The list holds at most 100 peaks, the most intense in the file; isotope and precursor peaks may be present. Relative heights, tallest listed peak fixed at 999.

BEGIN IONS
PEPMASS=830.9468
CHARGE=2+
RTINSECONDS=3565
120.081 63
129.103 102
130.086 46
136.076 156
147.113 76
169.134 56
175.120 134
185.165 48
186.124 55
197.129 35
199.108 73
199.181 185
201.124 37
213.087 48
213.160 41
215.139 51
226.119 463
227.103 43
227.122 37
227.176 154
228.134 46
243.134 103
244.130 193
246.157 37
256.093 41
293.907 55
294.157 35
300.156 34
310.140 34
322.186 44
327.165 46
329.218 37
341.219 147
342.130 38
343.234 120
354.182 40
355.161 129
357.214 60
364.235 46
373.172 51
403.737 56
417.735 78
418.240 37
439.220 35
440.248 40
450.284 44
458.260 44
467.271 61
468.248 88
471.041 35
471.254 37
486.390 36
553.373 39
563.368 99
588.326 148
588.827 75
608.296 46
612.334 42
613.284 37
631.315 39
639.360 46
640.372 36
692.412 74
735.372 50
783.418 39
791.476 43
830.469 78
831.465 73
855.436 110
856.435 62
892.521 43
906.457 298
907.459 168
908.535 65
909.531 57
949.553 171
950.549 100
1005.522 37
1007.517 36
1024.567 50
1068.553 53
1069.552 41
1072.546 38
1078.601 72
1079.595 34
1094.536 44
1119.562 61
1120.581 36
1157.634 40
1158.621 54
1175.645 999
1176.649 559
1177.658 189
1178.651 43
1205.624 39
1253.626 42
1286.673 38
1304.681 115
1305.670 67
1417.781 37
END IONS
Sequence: GSVLEPEGTVEIKFR (0.99)
Modifications: none | Explained intensity: 52% | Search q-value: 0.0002 | Protein match: Acetyl-CoA carboxylase 1 (ACACA, Q13085) | Measured neutral mass: 1659.879 Da
Fragment annotation: 120.081 [F immonium]; 175.120 [y1]; 185.165 [internal-VL-CO]; 199.108 [internal-EP-CO]; 201.124 [internal-TV]; 213.160 [internal-VL]; 215.139 [internal-LE-CO]; 226.119 [b3-H2O]; 227.103 [internal-EP]; 227.122 [b3-H2O+i]; 243.134 [internal-LE]; 244.130 [b3]; 322.186 [y2]; 329.218 [a4]; 357.214 [b4]; 450.284 [y3]; 468.248 [b5-H2O]; 563.368 [y4]; 588.326 [y10(2+)]; 588.827 [y10(2+)+i]; 613.284 [internal-PEGTVE]; 692.412 [y5]; 735.372 [b14-NH3(2+)]; 791.476 [y6]; 892.521 [y7]; 949.553 [y8]; 950.549 [y8+i]; 1078.601 [y9]; 1157.634 [y10-H2O]; 1158.621 [y10-NH3]; 1175.645 [y10]; 1176.649 [y10+i]; 1177.658 [y10+2i]; 1286.673 [y11-H2O]; 1304.681 [y11]; 1417.781 [y12]

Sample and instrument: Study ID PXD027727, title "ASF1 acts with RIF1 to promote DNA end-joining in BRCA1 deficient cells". The sample was sourced from Homo sapiens. The sample: strain: HEK293T; material: cells; genotype: SFB tag knock-in at endogenous RIF1 N-terminus; treatment: bait: SFB-RIF1; extract: soluble fraction, tandem affinity purification. Digestion was done with trypsin. Data were collected with HCD fragmentation on Q Exactive HF.